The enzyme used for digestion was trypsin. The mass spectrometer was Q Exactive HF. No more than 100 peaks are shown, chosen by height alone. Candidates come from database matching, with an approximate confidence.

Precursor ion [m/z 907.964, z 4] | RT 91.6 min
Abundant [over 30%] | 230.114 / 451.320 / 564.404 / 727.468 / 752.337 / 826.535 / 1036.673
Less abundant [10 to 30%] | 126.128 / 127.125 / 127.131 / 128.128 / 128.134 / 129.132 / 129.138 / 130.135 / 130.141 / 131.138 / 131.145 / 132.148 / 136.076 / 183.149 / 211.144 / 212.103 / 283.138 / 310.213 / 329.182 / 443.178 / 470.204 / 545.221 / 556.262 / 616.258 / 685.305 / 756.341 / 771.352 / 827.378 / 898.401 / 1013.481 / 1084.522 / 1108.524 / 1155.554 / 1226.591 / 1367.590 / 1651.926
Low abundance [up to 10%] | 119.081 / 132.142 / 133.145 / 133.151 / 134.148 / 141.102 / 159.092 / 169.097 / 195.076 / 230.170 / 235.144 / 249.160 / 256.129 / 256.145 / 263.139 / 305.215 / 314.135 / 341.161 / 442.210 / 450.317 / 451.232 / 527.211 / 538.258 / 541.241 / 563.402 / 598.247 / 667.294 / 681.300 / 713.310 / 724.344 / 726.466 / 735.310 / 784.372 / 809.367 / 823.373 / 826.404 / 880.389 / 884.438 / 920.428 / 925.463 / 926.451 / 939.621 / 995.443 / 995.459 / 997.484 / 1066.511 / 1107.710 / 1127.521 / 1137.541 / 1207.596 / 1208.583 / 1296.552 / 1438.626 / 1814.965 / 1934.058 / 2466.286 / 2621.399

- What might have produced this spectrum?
  TQVPSEELEAAAPWGEPNAPASSSDAPIVYLK(tmtpro), high, 99%

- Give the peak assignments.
  126.13 -> reporter ion | 127.13 -> reporter ion | 127.13 -> reporter ion | 128.13 -> reporter ion | 128.13 -> reporter ion | 129.13 -> reporter ion | 129.14 -> reporter ion | 130.14 -> reporter ion | 130.14 -> reporter ion | 131.14 -> reporter ion | 131.15 -> reporter ion | 132.14 -> reporter ion | 132.15 -> reporter ion | 133.15 -> reporter ion | 133.15 -> reporter ion | 134.15 -> reporter ion | 136.08 -> Imm-Y | 141.10 -> int(AP-CO) | 159.09 -> Imm-W | 169.10 -> int(AP) | 183.15 -> int(PI-CO) | 211.14 -> int(PI) | 212.10 -> b2-H2O | 230.11 -> b2 | 235.14 -> int(VY-CO) | 256.13 -> int(PAS) | 263.14 -> int(VY) | 283.14 -> int(PNA) | 305.22 -> whole tag | 310.21 -> int(PIV) | 314.14 -> int(PSE) | 329.18 -> b3 | 341.16 -> int(PWG) | 443.18 -> int(PSEE) | 451.23 -> int(PNAPA) | 451.32 -> y1 | 470.20 -> int(PWGE) | 545.22 -> int(PASSSD) | 556.26 -> int(PSEEL) | 564.40 -> y2 | 681.30 -> int(PWGEPN) | 685.31 -> int(PSEELE) | 727.47 -> y3 | 771.35 -> b7 | 826.54 -> y4 | 884.44 -> b8 | 939.62 -> y5 | 1013.48 -> b9 | 1036.67 -> y6 | 1066.51 -> b10-H2O | 1084.52 -> b10 | 1107.71 -> y7 | 1137.54 -> b11-H2O | 1155.55 -> b11 | 1208.58 -> b12-H2O | 1226.59 -> b12 | 1651.93 -> y13 | 1934.06 -> y16